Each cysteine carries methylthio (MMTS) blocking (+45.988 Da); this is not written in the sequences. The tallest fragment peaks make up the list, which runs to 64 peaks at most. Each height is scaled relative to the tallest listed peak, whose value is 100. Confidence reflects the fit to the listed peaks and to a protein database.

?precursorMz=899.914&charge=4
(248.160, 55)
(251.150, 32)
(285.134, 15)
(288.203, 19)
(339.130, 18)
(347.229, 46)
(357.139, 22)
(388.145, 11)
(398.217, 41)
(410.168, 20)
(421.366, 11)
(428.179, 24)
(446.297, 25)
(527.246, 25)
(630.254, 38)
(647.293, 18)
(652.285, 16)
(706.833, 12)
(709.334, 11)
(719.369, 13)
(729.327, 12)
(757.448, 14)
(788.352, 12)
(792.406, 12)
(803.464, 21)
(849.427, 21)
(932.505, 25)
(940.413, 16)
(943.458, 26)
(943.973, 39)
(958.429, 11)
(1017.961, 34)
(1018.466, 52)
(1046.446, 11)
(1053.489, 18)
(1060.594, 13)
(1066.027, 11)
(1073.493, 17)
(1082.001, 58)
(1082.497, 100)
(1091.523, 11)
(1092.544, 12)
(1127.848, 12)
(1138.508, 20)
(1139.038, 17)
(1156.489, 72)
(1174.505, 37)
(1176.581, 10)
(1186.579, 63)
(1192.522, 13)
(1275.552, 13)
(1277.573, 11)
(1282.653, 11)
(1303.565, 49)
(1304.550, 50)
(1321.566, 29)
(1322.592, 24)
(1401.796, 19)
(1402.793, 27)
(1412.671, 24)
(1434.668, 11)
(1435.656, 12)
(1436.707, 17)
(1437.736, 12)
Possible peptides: {"ESGTAVFHETDFLGACSTNFNFDKEGNSVVVTK": "very likely"}
Mods: only the fixed ones
Molecular formula: C156H234N40O54S2
Cleavages seen: 15 of 32
Protein: Apolipophorins (LOC103518760, A0A3Q0JGS1)
Protein positions: 131-163
Precursor neutral mass: 3595.627 Da
Interpreted peaks:
(248.160, 55) <y2>
(251.150, 32) <unknown>
(285.134, 15) <int(FH)>
(288.203, 19) <unknown>
(339.130, 18) <unknown>
(347.229, 46) <y3>
(357.139, 22) <b4-H2O>
(388.145, 11) <int(EGNS)>
(398.217, 41) <unknown>
(410.168, 20) <unknown>
(421.366, 11) <unknown>
(428.179, 24) <b5-H2O>
(446.297, 25) <y4>
(527.246, 25) <b6-H2O>
(630.254, 38) <unknown>
(647.293, 18) <unknown>
(652.285, 16) <b12-H2O++>
(706.833, 12) <unknown>
(709.334, 11) <unknown>
(719.369, 13) <unknown>
(729.327, 12) <unknown>
(757.448, 14) <unknown>
(788.352, 12) <unknown>
(792.406, 12) <y14++>
(803.464, 21) <y8>
(849.427, 21) <y15++>
(932.505, 25) <y9>
(940.413, 16) <b9-H2O>
(943.458, 26) <y17++>
(943.973, 39) <unknown>
(958.429, 11) <b9>
(1017.961, 34) <y18++>
(1018.466, 52) <y18++ M+1>
(1046.446, 11) <unknown>
(1053.489, 18) <y19++>
(1060.594, 13) <y10>
(1066.027, 11) <unknown>
(1073.493, 17) <y20-NH3++>
(1082.001, 58) <y20++>
(1082.497, 100) <y20++ M+1>
(1091.523, 11) <unknown>
(1092.544, 12) <unknown>
(1127.848, 12) <unknown>
(1138.508, 20) <unknown>
(1139.038, 17) <unknown>
(1156.489, 72) <b11-H2O>
(1174.505, 37) <b11>
(1176.581, 10) <unknown>
(1186.579, 63) <unknown>
(1192.522, 13) <unknown>
(1275.552, 13) <unknown>
(1277.573, 11) <unknown>
(1282.653, 11) <unknown>
(1303.565, 49) <b12-H2O>
(1304.550, 50) <unknown>
(1321.566, 29) <b12>
(1322.592, 24) <unknown>
(1401.796, 19) <unknown>
(1402.793, 27) <unknown>
(1412.671, 24) <unknown>
(1434.668, 11) <b13>
(1435.656, 12) <unknown>
(1436.707, 17) <unknown>
(1437.736, 12) <unknown>

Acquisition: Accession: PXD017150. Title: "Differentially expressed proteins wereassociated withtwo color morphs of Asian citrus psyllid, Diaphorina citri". The sample is from Diaphorina citri. The proteins had been digested by trypsin. These spectra were measured on Q Exactive.